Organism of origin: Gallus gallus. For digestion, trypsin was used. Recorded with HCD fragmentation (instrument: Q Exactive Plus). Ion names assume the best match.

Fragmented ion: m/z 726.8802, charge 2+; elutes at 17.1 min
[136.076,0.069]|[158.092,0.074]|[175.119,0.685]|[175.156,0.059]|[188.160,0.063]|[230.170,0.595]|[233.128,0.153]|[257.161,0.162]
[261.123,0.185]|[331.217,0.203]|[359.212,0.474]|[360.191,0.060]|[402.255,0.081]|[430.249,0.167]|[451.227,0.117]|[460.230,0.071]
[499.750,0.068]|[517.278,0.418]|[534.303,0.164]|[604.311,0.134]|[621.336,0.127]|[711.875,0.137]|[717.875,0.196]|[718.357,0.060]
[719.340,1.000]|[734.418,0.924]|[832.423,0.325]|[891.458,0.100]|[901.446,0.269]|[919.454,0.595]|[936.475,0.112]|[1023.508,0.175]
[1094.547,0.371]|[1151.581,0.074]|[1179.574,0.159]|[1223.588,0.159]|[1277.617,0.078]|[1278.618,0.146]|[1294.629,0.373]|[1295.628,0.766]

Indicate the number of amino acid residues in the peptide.
The peptide is 11 residues long.

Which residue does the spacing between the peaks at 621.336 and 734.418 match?
For a gap of 113.082, the match is leucine or isoleucine (L/I), with residue mass 113.084.

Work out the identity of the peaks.
- 136.076: imm. Y
- 158.092: y_1-NH3
- 175.119: y_1
- 230.170: cleaved tag
- 233.128: internal-PY-CO
- 257.161: y_2-NH3
- 261.123: internal-PY
- 331.217: a_1
- 359.212: b_1
- 360.191: internal-PYV
- 402.255: a_2
- 430.249: b_2
- 460.230: y_8-NH3++
- 517.278: b_3
- 534.303: y_4
- 604.311: b_4
- 621.336: y_5
- 717.875: precursor-H2O++
- 719.340: b_5
- 734.418: y_6
- 832.423: b_6
- 891.458: a_7
- 901.446: b_7-H2O
- 919.454: b_7
- 936.475: y_8
- 1023.508: y_9
- 1094.547: y_10
- 1151.581: a_9
- 1179.574: b_9

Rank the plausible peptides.
[+229.1629]-EASSDLSPYVR
Match confidence: 0.99

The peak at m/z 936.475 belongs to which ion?
Peak m/z 936.475 -> y_8: the last 8 residues (SDLSPYVR), charge 1+.

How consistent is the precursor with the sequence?
The calculated m/z comes out at 726.8802, for an error of 0.0 ppm.

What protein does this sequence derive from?
AP-3 complex subunit beta (AP3B1, A0A8V0YIV3), residues 171 to 181.

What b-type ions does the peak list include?
b1, b2, b3, b4, b5, b6, b7 and b9.